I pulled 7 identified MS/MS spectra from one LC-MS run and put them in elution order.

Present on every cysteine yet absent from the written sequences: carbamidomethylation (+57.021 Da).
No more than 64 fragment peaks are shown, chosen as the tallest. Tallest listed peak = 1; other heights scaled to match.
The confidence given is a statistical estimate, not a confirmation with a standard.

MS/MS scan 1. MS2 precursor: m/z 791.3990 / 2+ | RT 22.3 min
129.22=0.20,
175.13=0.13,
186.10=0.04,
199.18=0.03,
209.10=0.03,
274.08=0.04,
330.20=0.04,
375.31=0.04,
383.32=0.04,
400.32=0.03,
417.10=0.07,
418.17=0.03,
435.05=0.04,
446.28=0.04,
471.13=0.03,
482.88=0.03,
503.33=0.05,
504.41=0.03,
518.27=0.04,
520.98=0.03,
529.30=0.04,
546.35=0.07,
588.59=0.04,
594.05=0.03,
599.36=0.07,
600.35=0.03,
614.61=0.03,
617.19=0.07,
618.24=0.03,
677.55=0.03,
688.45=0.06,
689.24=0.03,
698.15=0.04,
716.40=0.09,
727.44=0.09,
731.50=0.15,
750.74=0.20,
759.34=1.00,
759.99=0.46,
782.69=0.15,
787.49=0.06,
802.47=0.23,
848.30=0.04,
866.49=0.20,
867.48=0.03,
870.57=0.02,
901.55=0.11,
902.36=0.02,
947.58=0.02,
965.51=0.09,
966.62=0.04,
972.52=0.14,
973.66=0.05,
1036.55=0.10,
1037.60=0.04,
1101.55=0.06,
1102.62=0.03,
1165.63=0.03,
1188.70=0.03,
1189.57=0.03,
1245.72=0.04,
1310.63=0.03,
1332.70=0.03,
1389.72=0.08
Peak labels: 175.13 y1, 274.08 y2, 375.31 y3, 446.28 y4, 866.49 y8, 965.51 y9, 1036.55 y10, 1165.63 y11, 727.44 y15++, 186.10 b2, 330.20 b4, 417.10 b5, 546.35 b6, 617.19 b7, 716.40 b8, 787.49 b9, 947.58 y9-H2O, 400.32 b5-NH3, 529.30 b6-NH3, 599.36 b7-H2O, 870.57 b10-H2O, 972.52 b11-NH3, 1389.72 b15-H2O, 518.27 a6, 688.45 a8, 759.34 a9, 782.69 precursor-H2O++, 618.24 b7 isotope, 867.48 y8 isotope, 966.62 y9 isotope, 973.66 b11-NH3 isotope, 1037.60 y10 isotope
Call: KGSGSQ[+0.9840]AVATTM[+15.9949]ATVR, 98%
PTMs: deamidation on Q6 and oxidation on M12 | Theoretical neutral mass: 1580.7828 Da | Matched intensity: 58% | From protein: Pyruvate dehydrogenase E1 component (aceE, A0R0B0) | Measured neutral mass: 1580.783 Da

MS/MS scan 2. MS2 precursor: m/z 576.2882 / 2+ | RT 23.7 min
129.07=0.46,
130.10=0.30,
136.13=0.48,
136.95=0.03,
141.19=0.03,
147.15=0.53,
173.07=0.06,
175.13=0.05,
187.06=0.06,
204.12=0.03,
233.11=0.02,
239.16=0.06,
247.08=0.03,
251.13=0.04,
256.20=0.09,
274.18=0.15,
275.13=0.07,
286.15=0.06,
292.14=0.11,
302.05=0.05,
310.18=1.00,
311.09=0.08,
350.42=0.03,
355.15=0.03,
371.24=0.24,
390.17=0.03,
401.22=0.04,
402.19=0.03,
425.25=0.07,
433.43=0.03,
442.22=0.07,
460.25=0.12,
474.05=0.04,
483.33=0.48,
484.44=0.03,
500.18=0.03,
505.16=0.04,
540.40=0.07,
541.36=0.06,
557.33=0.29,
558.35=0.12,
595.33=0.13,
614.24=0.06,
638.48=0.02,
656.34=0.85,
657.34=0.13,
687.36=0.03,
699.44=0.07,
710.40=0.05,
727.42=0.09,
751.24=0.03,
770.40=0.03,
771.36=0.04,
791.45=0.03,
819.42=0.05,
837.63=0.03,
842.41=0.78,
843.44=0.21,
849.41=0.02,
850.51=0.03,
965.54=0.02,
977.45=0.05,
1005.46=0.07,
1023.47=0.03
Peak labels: 147.15 y1, 310.18 y2, 595.33 y5, 965.54 y8, 483.33 y8++, 187.06 b2, 286.15 b3, 442.22 b4, 557.33 b5, 614.24 b6, 727.42 b7, 842.41 b8, 1005.46 b9, 129.07 y1-H2O, 292.14 y2-H2O, 849.41 y7-NH3, 699.44 a7, 977.45 a9, 136.13 immonium Y, 558.35 b5 isotope, 843.44 b8 isotope
Call: ADVRN[+0.9840]GIDYK, 99%
PTMs: deamidation on N5 | Theoretical neutral mass: 1150.5619 Da | Matched intensity: 61% | From protein: Adenosylhomocysteinase (ahcY, A4ZHR8) | Measured neutral mass: 1150.562 Da

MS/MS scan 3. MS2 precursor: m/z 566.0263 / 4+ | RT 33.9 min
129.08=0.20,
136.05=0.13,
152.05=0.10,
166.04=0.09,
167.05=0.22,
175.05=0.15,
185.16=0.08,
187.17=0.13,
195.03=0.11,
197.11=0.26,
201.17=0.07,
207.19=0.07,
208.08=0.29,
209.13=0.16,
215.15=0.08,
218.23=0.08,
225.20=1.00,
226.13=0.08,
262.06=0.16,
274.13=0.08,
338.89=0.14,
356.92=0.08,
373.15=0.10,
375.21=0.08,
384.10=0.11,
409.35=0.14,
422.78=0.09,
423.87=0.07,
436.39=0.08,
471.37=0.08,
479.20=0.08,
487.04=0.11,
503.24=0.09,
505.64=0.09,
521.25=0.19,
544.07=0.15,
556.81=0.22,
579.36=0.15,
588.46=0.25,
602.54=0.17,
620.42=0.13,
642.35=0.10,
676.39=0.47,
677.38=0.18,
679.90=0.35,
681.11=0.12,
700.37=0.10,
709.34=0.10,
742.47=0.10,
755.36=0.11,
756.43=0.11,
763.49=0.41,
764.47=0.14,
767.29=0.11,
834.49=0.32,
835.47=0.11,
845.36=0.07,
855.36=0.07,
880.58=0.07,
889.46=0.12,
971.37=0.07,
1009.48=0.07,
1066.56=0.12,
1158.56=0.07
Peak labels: 175.05 y1, 409.35 y3, 579.36 y5, 676.39 y6, 338.89 y6++, 763.49 y7, 834.49 y8, 709.34 y13++, 679.90 y20+++, 225.20 b2, 436.39 b5, 373.15 b8++, 422.78 b9++, 700.37 y13-H2O++, 207.19 b2-H2O, 197.11 a2, 136.05 immonium Y, 677.38 y6 isotope, 764.47 y7 isotope, 835.47 y8 isotope
Call: SHPGGGDHVFIQ[+0.9840]GHASPGIYAR, 85%
PTMs: deamidation on Q12 | Theoretical neutral mass: 2260.0774 Da | Matched intensity: 47% | From protein: Pyruvate dehydrogenase E1 component (aceE, A0R0B0) | Measured neutral mass: 2260.076 Da

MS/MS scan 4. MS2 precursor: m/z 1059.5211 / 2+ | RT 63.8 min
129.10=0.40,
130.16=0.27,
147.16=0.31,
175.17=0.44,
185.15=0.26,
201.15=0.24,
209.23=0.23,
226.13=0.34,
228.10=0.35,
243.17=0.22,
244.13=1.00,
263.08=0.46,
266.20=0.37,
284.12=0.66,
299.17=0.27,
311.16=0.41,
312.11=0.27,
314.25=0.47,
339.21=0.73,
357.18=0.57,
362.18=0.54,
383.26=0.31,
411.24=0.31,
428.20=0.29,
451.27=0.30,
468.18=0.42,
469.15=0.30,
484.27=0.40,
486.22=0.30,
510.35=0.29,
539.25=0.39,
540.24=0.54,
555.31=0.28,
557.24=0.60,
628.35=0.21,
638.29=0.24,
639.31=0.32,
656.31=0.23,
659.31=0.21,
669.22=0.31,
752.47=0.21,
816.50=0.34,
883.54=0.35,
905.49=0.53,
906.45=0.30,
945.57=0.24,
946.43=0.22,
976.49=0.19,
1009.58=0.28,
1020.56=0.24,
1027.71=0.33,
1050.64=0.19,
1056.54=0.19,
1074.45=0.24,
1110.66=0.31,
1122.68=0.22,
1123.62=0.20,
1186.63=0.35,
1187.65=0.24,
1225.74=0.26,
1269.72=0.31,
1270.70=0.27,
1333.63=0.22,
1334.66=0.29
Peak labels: 147.16 y1, 284.12 y2, 383.26 y3, 484.27 y4, 555.31 y5, 669.22 y6, 816.50 y7, 945.57 y8, 1186.63 y10, 1333.63 y11, 244.13 b2, 357.18 b3, 486.22 b4, 557.24 b5, 656.31 b6, 129.10 y1-H2O, 266.20 y2-H2O, 1056.54 y9-NH3, 226.13 b2-H2O, 339.21 b3-H2O, 468.18 b4-H2O, 539.25 b5-H2O, 540.24 b5-NH3, 638.29 b6-H2O, 639.31 b6-NH3, 628.35 a6, 1187.65 y10 isotope
Call: ENLEAVQFLQEM[+15.9949]NATVHK isolated at M+1, 99%
PTMs: oxidation on M12 | Theoretical neutral mass: 2116.0259 Da | Matched intensity: 49% | From protein: 1,4-alpha-glucan branching enzyme GlgB (glgB, A0R1Y4) | Measured neutral mass: 2117.028 Da (M+1 peak)

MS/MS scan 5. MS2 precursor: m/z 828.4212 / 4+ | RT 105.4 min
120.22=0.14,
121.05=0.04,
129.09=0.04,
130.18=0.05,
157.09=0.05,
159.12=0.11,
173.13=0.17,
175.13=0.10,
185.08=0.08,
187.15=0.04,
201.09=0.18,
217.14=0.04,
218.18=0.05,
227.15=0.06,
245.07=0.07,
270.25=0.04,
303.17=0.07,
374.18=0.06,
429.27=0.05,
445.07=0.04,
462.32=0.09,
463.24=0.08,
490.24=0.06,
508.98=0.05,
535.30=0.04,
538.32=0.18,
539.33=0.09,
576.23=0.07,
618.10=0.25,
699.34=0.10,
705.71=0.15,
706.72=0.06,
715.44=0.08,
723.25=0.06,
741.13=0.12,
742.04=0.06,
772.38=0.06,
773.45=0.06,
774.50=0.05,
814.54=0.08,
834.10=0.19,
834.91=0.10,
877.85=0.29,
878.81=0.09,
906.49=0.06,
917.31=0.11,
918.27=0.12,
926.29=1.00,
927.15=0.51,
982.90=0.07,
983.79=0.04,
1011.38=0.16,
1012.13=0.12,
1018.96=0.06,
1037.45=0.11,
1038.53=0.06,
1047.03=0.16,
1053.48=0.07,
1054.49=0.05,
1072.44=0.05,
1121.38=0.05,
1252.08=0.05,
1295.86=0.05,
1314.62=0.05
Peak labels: 175.13 y1, 538.32 y4, 429.27 y7++, 1053.48 y9, 705.71 y12++, 834.10 y14++, 877.85 y15++, 926.29 y16++, 1011.38 y18++, 1047.03 y19++, 201.09 b2, 445.07 b4, 462.32 b8++, 157.09 y1-H2O, 173.13 a2, 741.13 y13++ or y20-H2O+++, 120.22 immonium F, 159.12 immonium W, 539.33 y4 isotope, 1054.49 y9 isotope
Call: SLFPEM[+15.9949]SDFFAGLPSWASIRPVFGDHIIR isolated at M+2, 98%
PTMs: oxidation on M6 | Theoretical neutral mass: 3307.6488 Da | Matched intensity: 49% | From protein: Heat shock protein hspX (hspX, I7FFV0) | Measured neutral mass: 3309.656 Da (M+2 peak)

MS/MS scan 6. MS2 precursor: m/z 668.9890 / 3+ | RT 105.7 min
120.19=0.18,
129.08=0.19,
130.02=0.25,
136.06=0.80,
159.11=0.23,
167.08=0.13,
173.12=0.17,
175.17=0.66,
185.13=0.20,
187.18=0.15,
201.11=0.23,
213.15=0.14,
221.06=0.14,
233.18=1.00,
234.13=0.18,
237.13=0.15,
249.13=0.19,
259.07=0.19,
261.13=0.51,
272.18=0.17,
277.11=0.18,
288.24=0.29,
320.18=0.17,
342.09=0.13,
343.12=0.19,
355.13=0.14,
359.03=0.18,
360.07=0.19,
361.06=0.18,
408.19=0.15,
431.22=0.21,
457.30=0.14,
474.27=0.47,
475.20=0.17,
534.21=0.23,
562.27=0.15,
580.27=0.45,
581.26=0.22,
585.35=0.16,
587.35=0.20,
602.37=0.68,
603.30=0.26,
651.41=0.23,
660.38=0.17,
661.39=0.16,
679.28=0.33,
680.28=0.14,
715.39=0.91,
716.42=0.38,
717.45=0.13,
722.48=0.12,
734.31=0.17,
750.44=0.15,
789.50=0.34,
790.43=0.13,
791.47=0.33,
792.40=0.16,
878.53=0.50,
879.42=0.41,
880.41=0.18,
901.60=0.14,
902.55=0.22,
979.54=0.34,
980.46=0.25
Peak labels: 175.17 y1, 288.24 y2, 474.27 y3, 602.37 y4, 715.39 y5, 878.53 y6, 979.54 y7, 261.13 b2, 408.19 b3, 580.27 b5, 679.28 b6, 750.44 b7, 457.30 y3-NH3, 585.35 y4-NH3, 562.27 b5-H2O, 233.18 a2, 120.19 immonium F, 136.06 immonium Y, 159.11 immonium W, 475.20 y3 isotope, 581.26 b5 isotope, 603.30 y4 isotope, 680.28 b6 isotope, 716.42 y5 isotope, 980.46 y7 isotope
Call: PYFGDVAEM[+15.9949]TYLQWLR, 99%
PTMs: oxidation on M9 | Theoretical neutral mass: 2003.9451 Da | Matched intensity: 56% | From protein: Fatty acid synthase (MSMEI_4637, I7GCU8) | Measured neutral mass: 2003.945 Da

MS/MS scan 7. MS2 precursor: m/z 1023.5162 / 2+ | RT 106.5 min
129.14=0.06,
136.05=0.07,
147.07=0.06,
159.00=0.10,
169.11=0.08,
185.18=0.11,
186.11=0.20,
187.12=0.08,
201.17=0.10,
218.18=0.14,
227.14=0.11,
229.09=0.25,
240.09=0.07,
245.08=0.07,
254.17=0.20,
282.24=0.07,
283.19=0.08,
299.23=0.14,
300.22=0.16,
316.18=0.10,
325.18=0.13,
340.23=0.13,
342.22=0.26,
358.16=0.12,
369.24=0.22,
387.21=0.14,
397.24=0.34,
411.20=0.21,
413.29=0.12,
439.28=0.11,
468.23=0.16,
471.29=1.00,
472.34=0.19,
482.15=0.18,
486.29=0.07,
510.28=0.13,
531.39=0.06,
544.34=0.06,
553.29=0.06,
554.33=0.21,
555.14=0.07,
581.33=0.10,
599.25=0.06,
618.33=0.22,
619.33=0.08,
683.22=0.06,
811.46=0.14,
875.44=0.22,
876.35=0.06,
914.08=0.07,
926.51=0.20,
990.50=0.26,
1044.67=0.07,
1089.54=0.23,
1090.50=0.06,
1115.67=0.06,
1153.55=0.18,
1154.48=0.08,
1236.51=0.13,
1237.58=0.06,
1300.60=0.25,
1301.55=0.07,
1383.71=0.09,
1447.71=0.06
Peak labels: 147.07 y1, 218.18 y2, 471.29 y5, 618.33 y6, 990.50 y10, 1153.55 y11, 1300.60 y12, 1447.71 y13, 229.09 b2, 342.22 b3, 413.29 b4, 599.25 b6, 129.14 y1-H2O, 299.23 y3-H2O, 300.22 y3-NH3, 325.18 b3-NH3, 482.15 b5-H2O, 581.33 b6-H2O, 201.17 a2 or y2-NH3, 875.44 y9 or b8-H2O, 136.05 immonium Y, 472.34 y5 isotope, 619.33 y6 isotope, 1301.55 y12 isotope
Call: LDLASVFFYN[+0.9840]GSIM[+15.9949]PGVAK, 98%
PTMs: deamidation on N10 and oxidation on M14 | Theoretical neutral mass: 2045.0180 Da | Matched intensity: 48% | From protein: Dihydroxy-acid dehydratase (ilvD, I7FCR6) | Measured neutral mass: 2045.018 Da

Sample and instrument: Source species: Mycolicibacterium smegmatis. Whole-cell proteomics of Mycobacterium smegmatis wild type and a nagA deletion mutant grown in 7H9 medium to mid-exponential phase. The study asks how loss of the GlcNAc-6-P deacetylase NagA changes cell wall related protein abundance. Conditions of this sample: material: whole cells; medium: Middlebrook 7H9; time: mid-exponential phase (OD600 0.8); genotype: nagA deletion mutant. Cleavage enzyme: trypsin. What were the spectra measured on? Orbitrap Fusion. Fragments were measured at unit resolution, so match them within 0.5 m/z.